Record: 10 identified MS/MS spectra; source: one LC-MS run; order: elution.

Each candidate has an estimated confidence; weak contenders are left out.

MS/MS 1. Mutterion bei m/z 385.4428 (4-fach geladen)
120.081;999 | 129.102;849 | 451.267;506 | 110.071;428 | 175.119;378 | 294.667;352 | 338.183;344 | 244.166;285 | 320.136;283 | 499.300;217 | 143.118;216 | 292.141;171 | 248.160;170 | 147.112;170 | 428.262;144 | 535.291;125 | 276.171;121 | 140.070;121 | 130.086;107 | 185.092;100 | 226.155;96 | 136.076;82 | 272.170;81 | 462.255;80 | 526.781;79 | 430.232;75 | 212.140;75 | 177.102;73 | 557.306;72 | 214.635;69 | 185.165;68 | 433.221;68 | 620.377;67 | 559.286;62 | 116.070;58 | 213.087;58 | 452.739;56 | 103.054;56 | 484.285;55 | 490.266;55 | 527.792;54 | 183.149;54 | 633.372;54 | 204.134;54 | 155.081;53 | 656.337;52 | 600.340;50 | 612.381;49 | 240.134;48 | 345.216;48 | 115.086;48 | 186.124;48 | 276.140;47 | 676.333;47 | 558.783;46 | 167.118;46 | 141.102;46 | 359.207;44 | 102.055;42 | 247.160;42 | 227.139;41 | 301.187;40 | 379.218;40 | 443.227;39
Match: FKM[Oxidation]PDM[Oxidation]HFKTPK [99%]
Formula: C70H107N17O18S2
Share of listed intensity explained: 41%
Source protein: AHNAK nucleoprotein (Ahnak, E9Q616)
Residues the ladder does not order: F1-K2, P4-D5, F8-K9
Annotation:
120.081;999 immonium F | 129.102;849 y_1-H2O | 451.267;506 unassigned | 110.071;428 immonium H | 175.119;378 unassigned | 294.667;352 unassigned | 338.183;344 unassigned | 244.166;285 y_2 | 320.136;283 unassigned | 499.300;217 unassigned | 143.118;216 unassigned | 292.141;171 unassigned | 248.160;170 unassigned | 147.112;170 y_1 | 428.262;144 unassigned | 535.291;125 unassigned | 276.171;121 b_2 | 140.070;121 unassigned | 130.086;107 y_1-NH3 | 185.092;100 unassigned | 226.155;96 y_2-H2O | 136.076;82 unassigned | 272.170;81 unassigned | 462.255;80 unassigned | 526.781;79 y_9-CH4SO++ | 430.232;75 unassigned | 212.140;75 unassigned | 177.102;73 unassigned | 557.306;72 unassigned | 214.635;69 unassigned | 185.165;68 unassigned | 433.221;68 unassigned | 620.377;67 y_5 | 559.286;62 y_9++ M+1 | 116.070;58 unassigned | 213.087;58 unassigned | 452.739;56 y_7++ | 103.054;56 unassigned | 484.285;55 unassigned | 490.266;55 unassigned | 527.792;54 unassigned | 183.149;54 unassigned | 633.372;54 unassigned | 204.134;54 unassigned | 155.081;53 unassigned | 656.337;52 unassigned | 600.340;50 unassigned | 612.381;49 unassigned | 240.134;48 unassigned | 345.216;48 y_3 | 115.086;48 unassigned | 186.124;48 unassigned | 276.140;47 unassigned | 676.333;47 unassigned | 558.783;46 y_9++ | 167.118;46 unassigned | 141.102;46 unassigned | 359.207;44 b_3-CH4SO | 102.055;42 unassigned | 247.160;42 unassigned | 227.139;41 y_2-NH3 | 301.187;40 unassigned | 379.218;40 y_6++ | 443.227;39 unassigned

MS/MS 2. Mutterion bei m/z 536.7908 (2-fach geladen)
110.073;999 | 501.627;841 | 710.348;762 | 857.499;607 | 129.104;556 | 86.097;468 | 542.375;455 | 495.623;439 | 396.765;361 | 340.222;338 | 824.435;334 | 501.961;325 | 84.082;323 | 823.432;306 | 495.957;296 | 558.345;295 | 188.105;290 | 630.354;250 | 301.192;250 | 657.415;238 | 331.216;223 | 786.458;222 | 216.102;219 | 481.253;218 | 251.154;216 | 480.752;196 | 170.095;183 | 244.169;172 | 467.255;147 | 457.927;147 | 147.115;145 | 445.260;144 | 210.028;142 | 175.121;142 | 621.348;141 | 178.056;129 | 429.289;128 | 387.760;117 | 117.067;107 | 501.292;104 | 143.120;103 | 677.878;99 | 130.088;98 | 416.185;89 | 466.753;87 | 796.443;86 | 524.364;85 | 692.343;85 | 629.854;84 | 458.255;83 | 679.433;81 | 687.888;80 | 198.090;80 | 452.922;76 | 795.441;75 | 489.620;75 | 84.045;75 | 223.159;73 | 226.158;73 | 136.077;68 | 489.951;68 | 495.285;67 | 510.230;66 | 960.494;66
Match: KGDDVKPGTR [90%]
Formula: C44H77N15O16
Share of listed intensity explained: 8%
Source protein: Granzyme A (Gzma, P11032)
Residues the ladder does not order: K1-D4, K6-T9
Annotation:
110.073;999 unassigned | 501.627;841 unassigned | 710.348;762 unassigned | 857.499;607 unassigned | 129.104;556 unassigned | 86.097;468 unassigned | 542.375;455 unassigned | 495.623;439 unassigned | 396.765;361 unassigned | 340.222;338 unassigned | 824.435;334 unassigned | 501.961;325 unassigned | 84.082;323 immonium K-NH3 | 823.432;306 unassigned | 495.957;296 unassigned | 558.345;295 y_5 | 188.105;290 unassigned | 630.354;250 unassigned | 301.192;250 unassigned | 657.415;238 y_6 | 331.216;223 unassigned | 786.458;222 unassigned | 216.102;219 unassigned | 481.253;218 unassigned | 251.154;216 unassigned | 480.752;196 unassigned | 170.095;183 unassigned | 244.169;172 unassigned | 467.255;147 unassigned | 457.927;147 unassigned | 147.115;145 unassigned | 445.260;144 unassigned | 210.028;142 unassigned | 175.121;142 y_1 | 621.348;141 unassigned | 178.056;129 unassigned | 429.289;128 unassigned | 387.760;117 unassigned | 117.067;107 unassigned | 501.292;104 unassigned | 143.120;103 unassigned | 677.878;99 unassigned | 130.088;98 unassigned | 416.185;89 b_4 | 466.753;87 unassigned | 796.443;86 unassigned | 524.364;85 unassigned | 692.343;85 unassigned | 629.854;84 unassigned | 458.255;83 unassigned | 679.433;81 unassigned | 687.888;80 unassigned | 198.090;80 unassigned | 452.922;76 unassigned | 795.441;75 unassigned | 489.620;75 unassigned | 84.045;75 unassigned | 223.159;73 unassigned | 226.158;73 unassigned | 136.077;68 unassigned | 489.951;68 unassigned | 495.285;67 unassigned | 510.230;66 unassigned | 960.494;66 unassigned

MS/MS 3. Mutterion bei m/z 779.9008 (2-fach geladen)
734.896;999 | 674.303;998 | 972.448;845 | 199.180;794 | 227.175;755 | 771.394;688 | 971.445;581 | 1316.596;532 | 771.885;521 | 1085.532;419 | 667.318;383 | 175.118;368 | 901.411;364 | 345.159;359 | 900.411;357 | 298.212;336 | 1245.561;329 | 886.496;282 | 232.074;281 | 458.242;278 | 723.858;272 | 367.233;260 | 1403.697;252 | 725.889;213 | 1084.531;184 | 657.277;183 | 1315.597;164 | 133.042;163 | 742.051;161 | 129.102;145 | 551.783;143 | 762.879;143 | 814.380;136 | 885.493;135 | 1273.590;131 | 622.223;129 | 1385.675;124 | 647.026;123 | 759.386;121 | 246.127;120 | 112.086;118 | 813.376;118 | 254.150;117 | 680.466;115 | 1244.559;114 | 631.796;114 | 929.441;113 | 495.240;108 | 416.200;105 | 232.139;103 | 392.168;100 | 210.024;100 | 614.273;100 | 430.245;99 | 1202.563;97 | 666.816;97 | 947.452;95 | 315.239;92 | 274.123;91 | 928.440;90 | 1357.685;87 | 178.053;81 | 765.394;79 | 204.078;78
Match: LLAC[Carbamidomethyl]IASRPGQC[Carbamidomethyl]GR [99%]
Formula: C63H111N23O19S2
Share of listed intensity explained: 46%
Source protein: Small ribosomal subunit protein eS8 (Rps8, P62242)
Residues the ladder does not order: I5-R8, P9-Q11
Annotation:
734.896;999 unassigned | 674.303;998 y_6 | 972.448;845 unassigned | 199.180;794 a_2 | 227.175;755 b_2 | 771.394;688 precursor-NH3++ | 971.445;581 y_9-NH3 | 1316.596;532 unassigned | 771.885;521 unassigned | 1085.532;419 unassigned | 667.318;383 unassigned | 175.118;368 y_1 | 901.411;364 y_8-NH3 M+1 | 345.159;359 int(LAC[Carbamidomethyl]) | 900.411;357 y_8-NH3 | 298.212;336 b_3 | 1245.561;329 unassigned | 886.496;282 unassigned | 232.074;281 unassigned | 458.242;278 b_4 | 723.858;272 unassigned | 367.233;260 unassigned | 1403.697;252 unassigned | 725.889;213 unassigned | 1084.531;184 y_10-NH3 | 657.277;183 y_6-NH3 | 1315.597;164 y_12-NH3 | 133.042;163 immonium C(cam) | 742.051;161 unassigned | 129.102;145 unassigned | 551.783;143 unassigned | 762.879;143 unassigned | 814.380;136 unassigned | 885.493;135 b_8 | 1273.590;131 unassigned | 622.223;129 unassigned | 1385.675;124 unassigned | 647.026;123 unassigned | 759.386;121 unassigned | 246.127;120 unassigned | 112.086;118 immonium R-NH3 | 813.376;118 y_7-NH3 | 254.150;117 unassigned | 680.466;115 unassigned | 1244.559;114 y_11-NH3 | 631.796;114 unassigned | 929.441;113 unassigned | 495.240;108 unassigned | 416.200;105 unassigned | 232.139;103 y_2 | 392.168;100 y_3 | 210.024;100 unassigned | 614.273;100 unassigned | 430.245;99 a_4 | 1202.563;97 unassigned | 666.816;97 y_12++ | 947.452;95 unassigned | 315.239;92 unassigned | 274.123;91 unassigned | 928.440;90 unassigned | 1357.685;87 unassigned | 178.053;81 unassigned | 765.394;79 unassigned | 204.078;78 unassigned

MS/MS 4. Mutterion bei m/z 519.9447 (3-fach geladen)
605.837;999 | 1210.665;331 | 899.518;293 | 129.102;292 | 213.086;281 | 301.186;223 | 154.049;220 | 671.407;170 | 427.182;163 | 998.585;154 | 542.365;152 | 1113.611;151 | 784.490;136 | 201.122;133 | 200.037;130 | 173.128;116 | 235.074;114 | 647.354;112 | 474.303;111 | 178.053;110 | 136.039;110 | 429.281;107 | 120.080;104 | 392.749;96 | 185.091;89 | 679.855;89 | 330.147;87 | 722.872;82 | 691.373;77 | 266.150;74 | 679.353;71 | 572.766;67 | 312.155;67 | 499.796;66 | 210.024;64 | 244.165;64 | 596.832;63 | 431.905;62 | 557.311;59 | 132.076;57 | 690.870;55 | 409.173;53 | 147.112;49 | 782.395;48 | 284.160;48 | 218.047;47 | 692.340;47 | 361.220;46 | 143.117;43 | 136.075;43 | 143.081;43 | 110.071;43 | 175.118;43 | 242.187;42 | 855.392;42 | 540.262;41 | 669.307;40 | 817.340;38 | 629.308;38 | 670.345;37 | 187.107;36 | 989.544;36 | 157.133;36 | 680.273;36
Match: ISM[Oxidation]PDVDLELKGPK [99%]
Formula: C68H116N16O23S
Share of listed intensity explained: 74%
Source protein: AHNAK nucleoprotein (Ahnak, E9Q616)
Residues the ladder does not order: none
Annotation:
605.837;999 y_11++ | 1210.665;331 y_11 | 899.518;293 y_8 | 129.102;292 y_1-H2O | 213.086;281 int(PD) | 301.186;223 y_3 | 154.049;220 unassigned | 671.407;170 y_6 | 427.182;163 int(PDVD) | 998.585;154 y_9 | 542.365;152 y_5 | 1113.611;151 y_10 | 784.490;136 y_7 | 201.122;133 b_2 | 200.037;130 unassigned | 173.128;116 a_2 | 235.074;114 int(SM[Oxidation]) | 647.354;112 y_12-CH4SO++ | 474.303;111 unassigned | 178.053;110 unassigned | 136.039;110 unassigned | 429.281;107 y_4 | 120.080;104 unassigned | 392.749;96 y_7++ | 185.091;89 int(PD-CO) | 679.855;89 y_12++ M+1 | 330.147;87 b_3-H2O | 722.872;82 y_13++ | 691.373;77 y_13-CH4SO++ M+1 | 266.150;74 unassigned | 679.353;71 y_12++ | 572.766;67 unassigned | 312.155;67 int(PDV) | 499.796;66 y_9++ | 210.024;64 unassigned | 244.165;64 y_2 | 596.832;63 y_11-H2O++ | 431.905;62 unassigned | 557.311;59 y_10++ | 132.076;57 unassigned | 690.870;55 y_13-CH4SO++ | 409.173;53 unassigned | 147.112;49 y_1 | 782.395;48 unassigned | 284.160;48 y_3-NH3 | 218.047;47 unassigned | 692.340;47 unassigned | 361.220;46 unassigned | 143.117;43 unassigned | 136.075;43 unassigned | 143.081;43 unassigned | 110.071;43 unassigned | 175.118;43 unassigned | 242.187;42 int(LK) | 855.392;42 unassigned | 540.262;41 int(PDVDL) | 669.307;40 int(PDVDLE) | 817.340;38 unassigned | 629.308;38 unassigned | 670.345;37 y_12-H2O++ | 187.107;36 unassigned | 989.544;36 unassigned | 157.133;36 unassigned | 680.273;36 unassigned

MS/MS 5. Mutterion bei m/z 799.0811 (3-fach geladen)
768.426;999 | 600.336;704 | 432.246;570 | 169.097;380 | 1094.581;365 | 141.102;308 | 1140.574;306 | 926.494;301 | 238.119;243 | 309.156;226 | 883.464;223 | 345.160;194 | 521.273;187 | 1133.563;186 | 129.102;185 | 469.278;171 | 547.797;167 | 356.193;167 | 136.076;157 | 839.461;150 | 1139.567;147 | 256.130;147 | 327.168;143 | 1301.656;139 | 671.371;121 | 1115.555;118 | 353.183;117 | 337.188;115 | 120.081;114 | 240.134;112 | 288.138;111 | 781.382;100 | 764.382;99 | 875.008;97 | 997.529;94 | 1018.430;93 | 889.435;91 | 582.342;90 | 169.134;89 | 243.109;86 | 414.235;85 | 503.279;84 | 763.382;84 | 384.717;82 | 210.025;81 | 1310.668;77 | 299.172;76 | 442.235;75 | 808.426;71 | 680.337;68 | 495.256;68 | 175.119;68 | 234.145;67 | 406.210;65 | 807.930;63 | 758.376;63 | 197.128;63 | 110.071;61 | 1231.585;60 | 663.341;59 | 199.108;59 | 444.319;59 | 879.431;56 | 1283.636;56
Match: EKFFQTPPSAPAPASAPAPAPTSK [99%]
Formula: C110H167N27O33
Share of listed intensity explained: 70%
Source protein: MICAL-like protein 2 (Micall2, Q3TN34)
Residues the ladder does not order: E1-Q5, P7-A10, P11-A12, P21-T22, S23-K24
Annotation:
768.426;999 y_8 | 600.336;704 y_6 | 432.246;570 y_4 | 169.097;380 int(AP) | 1094.581;365 y_12 | 141.102;308 int(AP-CO) | 1140.574;306 unassigned | 926.494;301 y_10 | 238.119;243 int(PSA-H2O) | 309.156;226 int(QTP-H2O) | 883.464;223 unassigned | 345.160;194 unassigned | 521.273;187 int(PPSAPA) | 1133.563;186 b_10 | 129.102;185 y_1-H2O | 469.278;171 unassigned | 547.797;167 y_12++ | 356.193;167 unassigned | 136.076;157 unassigned | 839.461;150 y_9 | 1139.567;147 unassigned | 256.130;147 int(PSA) | 327.168;143 int(QTP) | 1301.656;139 b_12 | 671.371;121 y_7 | 1115.555;118 b_10-H2O | 353.183;117 int(PPSA) | 337.188;115 int(APAP) | 120.081;114 immonium F | 240.134;112 b_2-H2O | 288.138;111 unassigned | 781.382;100 b_6 | 764.382;99 unassigned | 875.008;97 unassigned | 997.529;94 y_11 | 1018.430;93 unassigned | 889.435;91 unassigned | 582.342;90 unassigned | 169.134;89 unassigned | 243.109;86 unassigned | 414.235;85 y_4-H2O | 503.279;84 y_5 | 763.382;84 b_6-H2O | 384.717;82 y_8++ | 210.025;81 unassigned | 1310.668;77 unassigned | 299.172;76 unassigned | 442.235;75 unassigned | 808.426;71 y_18++ M+1 | 680.337;68 b_5 | 495.256;68 int(PAPASA) | 175.119;68 unassigned | 234.145;67 y_2 | 406.210;65 unassigned | 807.930;63 y_18++ | 758.376;63 unassigned | 197.128;63 unassigned | 110.071;61 unassigned | 1231.585;60 unassigned | 663.341;59 unassigned | 199.108;59 int(TP) | 444.319;59 unassigned | 879.431;56 unassigned | 1283.636;56 b_12-H2O

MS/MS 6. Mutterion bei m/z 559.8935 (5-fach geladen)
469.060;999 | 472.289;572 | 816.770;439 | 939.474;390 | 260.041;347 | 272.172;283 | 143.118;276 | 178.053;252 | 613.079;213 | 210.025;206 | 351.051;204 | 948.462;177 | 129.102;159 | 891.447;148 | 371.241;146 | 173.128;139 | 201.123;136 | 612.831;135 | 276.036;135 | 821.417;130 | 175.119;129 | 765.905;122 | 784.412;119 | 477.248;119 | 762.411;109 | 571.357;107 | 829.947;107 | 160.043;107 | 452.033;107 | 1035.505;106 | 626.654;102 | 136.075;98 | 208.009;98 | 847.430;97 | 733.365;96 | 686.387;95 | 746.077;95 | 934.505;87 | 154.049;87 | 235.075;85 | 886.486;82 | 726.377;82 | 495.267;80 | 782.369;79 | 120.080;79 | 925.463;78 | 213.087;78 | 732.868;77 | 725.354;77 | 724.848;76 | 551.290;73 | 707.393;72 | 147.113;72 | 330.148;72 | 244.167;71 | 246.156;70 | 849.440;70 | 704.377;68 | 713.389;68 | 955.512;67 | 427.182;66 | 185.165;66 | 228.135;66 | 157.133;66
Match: ISM[Oxidation]PDVDLHLKGPNVKGEYDVTVPR [99%]
Formula: C123H199N33O39S
Share of listed intensity explained: 33%
Source protein: AHNAK nucleoprotein (Ahnak, E9Q616)
Residues the ladder does not order: I1-S2, V6-H9, G12-K16, G17-E18
Annotation:
469.060;999 unassigned | 472.289;572 y_4 | 816.770;439 y_22+++ | 939.474;390 unassigned | 260.041;347 unassigned | 272.172;283 y_2 | 143.118;276 unassigned | 178.053;252 unassigned | 613.079;213 unassigned | 210.025;206 unassigned | 351.051;204 unassigned | 948.462;177 unassigned | 129.102;159 unassigned | 891.447;148 unassigned | 371.241;146 y_3 | 173.128;139 a_2 | 201.123;136 b_2 | 612.831;135 unassigned | 276.036;135 unassigned | 821.417;130 unassigned | 175.119;129 y_1 | 765.905;122 y_14++ | 784.412;119 y_21+++ | 477.248;119 unassigned | 762.411;109 unassigned | 571.357;107 y_5 | 829.947;107 y_15++ | 160.043;107 unassigned | 452.033;107 unassigned | 1035.505;106 y_9 | 626.654;102 unassigned | 136.075;98 immonium Y | 208.009;98 unassigned | 847.430;97 unassigned | 733.365;96 unassigned | 686.387;95 y_6 | 746.077;95 y_20+++ | 934.505;87 unassigned | 154.049;87 unassigned | 235.075;85 unassigned | 886.486;82 y_16++ | 726.377;82 unassigned | 495.267;80 unassigned | 782.369;79 unassigned | 120.080;79 unassigned | 925.463;78 unassigned | 213.087;78 unassigned | 732.868;77 unassigned | 725.354;77 unassigned | 724.848;76 unassigned | 551.290;73 unassigned | 707.393;72 unassigned | 147.113;72 unassigned | 330.148;72 b_3-H2O | 244.167;71 unassigned | 246.156;70 unassigned | 849.440;70 y_7 | 704.377;68 unassigned | 713.389;68 unassigned | 955.512;67 unassigned | 427.182;66 int(PDVD) | 185.165;66 unassigned | 228.135;66 y_4-NH3++ | 157.133;66 unassigned

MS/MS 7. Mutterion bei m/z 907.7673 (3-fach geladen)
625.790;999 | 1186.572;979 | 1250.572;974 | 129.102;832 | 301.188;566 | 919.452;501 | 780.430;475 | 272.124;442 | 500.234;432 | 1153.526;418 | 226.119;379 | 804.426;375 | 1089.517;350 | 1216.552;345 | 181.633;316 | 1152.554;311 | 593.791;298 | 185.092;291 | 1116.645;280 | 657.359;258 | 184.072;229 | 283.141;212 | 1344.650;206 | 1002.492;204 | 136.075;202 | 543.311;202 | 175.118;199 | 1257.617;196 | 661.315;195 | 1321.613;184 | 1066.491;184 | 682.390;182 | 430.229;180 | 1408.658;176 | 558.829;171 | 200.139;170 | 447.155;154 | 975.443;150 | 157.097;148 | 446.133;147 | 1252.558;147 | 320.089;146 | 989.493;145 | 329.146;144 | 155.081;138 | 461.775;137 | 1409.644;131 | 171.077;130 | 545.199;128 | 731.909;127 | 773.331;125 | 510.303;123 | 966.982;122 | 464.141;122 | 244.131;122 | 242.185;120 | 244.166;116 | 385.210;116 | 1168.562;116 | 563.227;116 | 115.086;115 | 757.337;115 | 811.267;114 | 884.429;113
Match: GSGM[Oxidation]DVNLKGPQISAPSM[Oxidation]DFNLEGPK [99%]
Formula: C115H185N31O41S2
Share of listed intensity explained: 58%
Source protein: AHNAK nucleoprotein (Ahnak, E9Q616)
Residues the ladder does not order: G1-D5, V6-I13, P25-K26
Annotation:
625.790;999 y_11++ | 1186.572;979 y_11-CH4SO | 1250.572;974 y_11 | 129.102;832 y_1-H2O | 301.188;566 y_3 | 919.452;501 y_8 | 780.430;475 unassigned | 272.124;442 unassigned | 500.234;432 unassigned | 1153.526;418 y_10 | 226.119;379 unassigned | 804.426;375 y_7 | 1089.517;350 y_10-CH4SO | 1216.552;345 unassigned | 181.633;316 unassigned | 1152.554;311 unassigned | 593.791;298 y_11-CH4SO++ | 185.092;291 unassigned | 1116.645;280 unassigned | 657.359;258 y_6 | 184.072;229 b_3-H2O | 283.141;212 int(GPQ) | 1344.650;206 y_13-CH4SO | 1002.492;204 y_9-CH4SO | 136.075;202 unassigned | 543.311;202 y_5 | 175.118;199 unassigned | 1257.617;196 y_12-CH4SO | 661.315;195 y_12++ | 1321.613;184 y_12 | 1066.491;184 y_9 | 682.390;182 unassigned | 430.229;180 y_4 | 1408.658;176 y_13 | 558.829;171 unassigned | 200.139;170 unassigned | 447.155;154 int(PSM[Oxidation]D) | 975.443;150 unassigned | 157.097;148 unassigned | 446.133;147 b_5-H2O | 1252.558;147 unassigned | 320.089;146 int(GM[Oxidation]D) | 989.493;145 unassigned | 329.146;144 int(DVN) | 155.081;138 unassigned | 461.775;137 unassigned | 1409.644;131 unassigned | 171.077;130 unassigned | 545.199;128 b_6-H2O | 731.909;127 unassigned | 773.331;125 unassigned | 510.303;123 unassigned | 966.982;122 unassigned | 464.141;122 b_5 | 244.131;122 unassigned | 242.185;120 unassigned | 244.166;116 y_2 | 385.210;116 unassigned | 1168.562;116 unassigned | 563.227;116 unassigned | 115.086;115 unassigned | 757.337;115 unassigned | 811.267;114 unassigned | 884.429;113 unassigned

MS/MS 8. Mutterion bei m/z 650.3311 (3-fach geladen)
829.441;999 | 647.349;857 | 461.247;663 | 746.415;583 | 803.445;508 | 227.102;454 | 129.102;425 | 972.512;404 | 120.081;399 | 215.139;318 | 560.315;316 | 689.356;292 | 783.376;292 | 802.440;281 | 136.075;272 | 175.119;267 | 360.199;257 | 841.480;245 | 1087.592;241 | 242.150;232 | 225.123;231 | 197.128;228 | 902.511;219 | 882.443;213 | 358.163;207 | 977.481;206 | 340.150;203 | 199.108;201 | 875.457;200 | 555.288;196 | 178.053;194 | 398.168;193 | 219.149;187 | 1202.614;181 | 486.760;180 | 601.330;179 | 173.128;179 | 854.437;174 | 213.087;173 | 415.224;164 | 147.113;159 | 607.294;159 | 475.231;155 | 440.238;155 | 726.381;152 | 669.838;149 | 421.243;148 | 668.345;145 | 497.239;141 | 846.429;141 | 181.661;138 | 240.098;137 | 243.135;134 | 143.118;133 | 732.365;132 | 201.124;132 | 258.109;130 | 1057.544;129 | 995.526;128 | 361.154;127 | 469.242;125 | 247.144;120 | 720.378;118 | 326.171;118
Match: FVSC[Carbamidomethyl]LLEQPEVSVTGAGR [99%]
Formula: C84H137N23O28S
Share of listed intensity explained: 33%
Source protein: Rab3 GTPase-activating protein catalytic subunit (Rab3gap1, Q80UJ7)
Residues the ladder does not order: F1-V2, S3-L5, E7-Q8, G15-G17
Annotation:
829.441;999 unassigned | 647.349;857 y_7 | 461.247;663 y_5 | 746.415;583 y_8 | 803.445;508 unassigned | 227.102;454 unassigned | 129.102;425 unassigned | 972.512;404 y_10 | 120.081;399 immonium F | 215.139;318 unassigned | 560.315;316 y_6 | 689.356;292 unassigned | 783.376;292 unassigned | 802.440;281 unassigned | 136.075;272 unassigned | 175.119;267 y_1 | 360.199;257 y_4 | 841.480;245 unassigned | 1087.592;241 unassigned | 242.150;232 unassigned | 225.123;231 unassigned | 197.128;228 unassigned | 902.511;219 unassigned | 882.443;213 unassigned | 358.163;207 unassigned | 977.481;206 b_8 | 340.150;203 unassigned | 199.108;201 unassigned | 875.457;200 y_9 | 555.288;196 unassigned | 178.053;194 unassigned | 398.168;193 unassigned | 219.149;187 a_2 | 1202.614;181 unassigned | 486.760;180 y_10++ | 601.330;179 unassigned | 173.128;179 unassigned | 854.437;174 unassigned | 213.087;173 unassigned | 415.224;164 unassigned | 147.113;159 unassigned | 607.294;159 b_5 | 475.231;155 unassigned | 440.238;155 unassigned | 726.381;152 unassigned | 669.838;149 unassigned | 421.243;148 unassigned | 668.345;145 unassigned | 497.239;141 unassigned | 846.429;141 unassigned | 181.661;138 unassigned | 240.098;137 unassigned | 243.135;134 unassigned | 143.118;133 unassigned | 732.365;132 unassigned | 201.124;132 unassigned | 258.109;130 unassigned | 1057.544;129 unassigned | 995.526;128 unassigned | 361.154;127 int(SC[Carbamidomethyl]L) | 469.242;125 unassigned | 247.144;120 b_2 | 720.378;118 b_6 | 326.171;118 int(PEV)

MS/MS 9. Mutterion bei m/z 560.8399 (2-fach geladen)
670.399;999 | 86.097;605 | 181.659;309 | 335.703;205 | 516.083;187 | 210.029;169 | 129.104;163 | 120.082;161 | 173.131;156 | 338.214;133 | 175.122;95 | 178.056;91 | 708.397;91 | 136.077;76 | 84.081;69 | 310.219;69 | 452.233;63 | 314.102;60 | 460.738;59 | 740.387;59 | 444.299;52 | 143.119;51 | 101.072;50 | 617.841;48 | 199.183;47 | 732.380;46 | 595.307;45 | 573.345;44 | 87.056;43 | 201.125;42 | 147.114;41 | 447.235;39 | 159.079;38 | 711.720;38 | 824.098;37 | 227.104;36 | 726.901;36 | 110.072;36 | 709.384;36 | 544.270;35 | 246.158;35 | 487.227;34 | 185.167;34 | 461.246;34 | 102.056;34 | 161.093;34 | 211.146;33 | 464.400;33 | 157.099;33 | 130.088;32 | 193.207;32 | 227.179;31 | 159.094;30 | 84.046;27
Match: [Gln->pyro-Glu]-QLLLPELGVR [98%]
Formula: C52H89N13O14
Share of listed intensity explained: 51%
Source protein: Adenylyltransferase and sulfurtransferase MOCS3 (Mocs3, A2BDX3)
Residues the ladder does not order: Q1-L3, L7-V9
Annotation:
670.399;999 y_6 | 86.097;605 immonium L/I | 181.659;309 unassigned | 335.703;205 y_6++ | 516.083;187 unassigned | 210.029;169 unassigned | 129.104;163 int(GV-CO) | 120.082;161 unassigned | 173.131;156 unassigned | 338.214;133 b_3 | 175.122;95 y_1 | 178.056;91 unassigned | 708.397;91 unassigned | 136.077;76 unassigned | 84.081;69 unassigned | 310.219;69 a_3 | 452.233;63 unassigned | 314.102;60 unassigned | 460.738;59 unassigned | 740.387;59 unassigned | 444.299;52 y_4 | 143.119;51 unassigned | 101.072;50 immonium Q | 617.841;48 unassigned | 199.183;47 int(LL-CO) | 732.380;46 unassigned | 595.307;45 unassigned | 573.345;44 y_5 | 87.056;43 unassigned | 201.125;42 unassigned | 147.114;41 unassigned | 447.235;39 unassigned | 159.079;38 unassigned | 711.720;38 unassigned | 824.098;37 unassigned | 227.104;36 unassigned | 726.901;36 unassigned | 110.072;36 unassigned | 709.384;36 unassigned | 544.270;35 unassigned | 246.158;35 unassigned | 487.227;34 unassigned | 185.167;34 unassigned | 461.246;34 unassigned | 102.056;34 immonium E | 161.093;34 unassigned | 211.146;33 int(LP) | 464.400;33 unassigned | 157.099;33 int(GV) | 130.088;32 unassigned | 193.207;32 unassigned | 227.179;31 int(LL) | 159.094;30 unassigned | 84.046;27 a_1

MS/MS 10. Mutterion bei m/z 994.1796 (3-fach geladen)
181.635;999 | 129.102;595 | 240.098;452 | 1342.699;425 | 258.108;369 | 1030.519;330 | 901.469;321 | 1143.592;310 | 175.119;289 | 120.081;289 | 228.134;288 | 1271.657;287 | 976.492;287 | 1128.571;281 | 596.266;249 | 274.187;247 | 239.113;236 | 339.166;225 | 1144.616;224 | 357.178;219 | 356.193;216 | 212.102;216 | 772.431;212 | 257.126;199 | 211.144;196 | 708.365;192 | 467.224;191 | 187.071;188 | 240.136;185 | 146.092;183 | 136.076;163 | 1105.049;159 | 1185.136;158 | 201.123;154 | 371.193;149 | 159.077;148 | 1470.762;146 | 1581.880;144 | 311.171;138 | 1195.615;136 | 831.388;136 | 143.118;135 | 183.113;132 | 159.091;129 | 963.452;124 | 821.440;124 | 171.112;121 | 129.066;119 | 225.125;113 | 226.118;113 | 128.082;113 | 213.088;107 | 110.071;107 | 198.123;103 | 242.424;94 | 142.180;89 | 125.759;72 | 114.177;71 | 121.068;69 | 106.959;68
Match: QQVQELLGELDEQKAQLEEQLQEVR [90%]
Formula: C126H210N36O47
Share of listed intensity explained: 40%
Source protein: Epidermal growth factor receptor substrate 15 (Eps15, P42567)
Residues the ladder does not order: Q4-K14, Q20-E23
Annotation:
181.635;999 unassigned | 129.102;595 unassigned | 240.098;452 b_2-NH3 | 1342.699;425 y_11 | 258.108;369 unassigned | 1030.519;330 y_8 | 901.469;321 y_7 | 1143.592;310 y_9 | 175.119;289 y_1 | 120.081;289 unassigned | 228.134;288 unassigned | 1271.657;287 y_10 | 976.492;287 unassigned | 1128.571;281 unassigned | 596.266;249 b_5-NH3 | 274.187;247 y_2 | 239.113;236 b_2-H2O | 339.166;225 b_3-NH3 | 1144.616;224 unassigned | 357.178;219 int(VQE) | 356.193;216 b_3 | 212.102;216 unassigned | 772.431;212 y_6 | 257.126;199 b_2 | 211.144;196 unassigned | 708.365;192 b_6-H2O | 467.224;191 b_4-NH3 | 187.071;188 unassigned | 240.136;185 unassigned | 146.092;183 unassigned | 136.076;163 unassigned | 1105.049;159 b_19++ | 1185.136;158 unassigned | 201.123;154 unassigned | 371.193;149 int(QEL) | 159.077;148 unassigned | 1470.762;146 unassigned | 1581.880;144 unassigned | 311.171;138 unassigned | 1195.615;136 unassigned | 831.388;136 unassigned | 143.118;135 unassigned | 183.113;132 unassigned | 159.091;129 unassigned | 963.452;124 unassigned | 821.440;124 b_7-H2O | 171.112;121 unassigned | 129.066;119 unassigned | 225.125;113 unassigned | 226.118;113 unassigned | 128.082;113 unassigned | 213.088;107 unassigned | 110.071;107 unassigned | 198.123;103 unassigned | 242.424;94 unassigned | 142.180;89 unassigned | 125.759;72 unassigned | 114.177;71 unassigned | 121.068;69 unassigned | 106.959;68 unassigned

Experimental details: Sample: Mus musculus. The sample: material: keratinocytes; genotype: Cre-inducible TurboID-MAP3K1 transgenic. The protease here was trypsin. Recorded with HCD fragmentation (instrument: Orbitrap Eclipse).